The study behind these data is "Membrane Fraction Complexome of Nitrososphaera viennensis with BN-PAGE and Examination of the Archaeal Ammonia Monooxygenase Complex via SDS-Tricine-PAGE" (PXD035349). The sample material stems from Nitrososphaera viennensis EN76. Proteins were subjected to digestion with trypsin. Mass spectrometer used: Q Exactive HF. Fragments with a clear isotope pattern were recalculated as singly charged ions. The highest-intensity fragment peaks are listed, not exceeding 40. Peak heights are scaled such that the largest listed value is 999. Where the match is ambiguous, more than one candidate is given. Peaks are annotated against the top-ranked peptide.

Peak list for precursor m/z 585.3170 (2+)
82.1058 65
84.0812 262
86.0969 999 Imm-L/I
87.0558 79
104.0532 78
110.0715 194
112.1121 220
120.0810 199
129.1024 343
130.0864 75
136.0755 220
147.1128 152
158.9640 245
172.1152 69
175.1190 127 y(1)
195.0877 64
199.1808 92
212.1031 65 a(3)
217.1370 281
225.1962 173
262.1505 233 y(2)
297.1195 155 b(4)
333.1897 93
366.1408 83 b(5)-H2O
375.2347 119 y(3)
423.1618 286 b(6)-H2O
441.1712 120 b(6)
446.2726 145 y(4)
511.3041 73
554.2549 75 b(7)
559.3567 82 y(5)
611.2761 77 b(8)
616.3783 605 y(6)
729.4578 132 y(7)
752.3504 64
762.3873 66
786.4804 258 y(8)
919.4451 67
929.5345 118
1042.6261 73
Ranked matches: {"[Gln->pyro-Glu]-QAGGSGLGLAISR": "secure"}
Mods: cyclisation to pyroglutamate on the N-terminus
Elemental formula: C49H84N16O17
Bonds covered: 9 of 12
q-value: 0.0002
Protein match: histidine kinase (NVIE_021340, A0A060HSH1)
Taxon: Nitrososphaera viennensis
Order not fixed by the main ion series: Q1-G4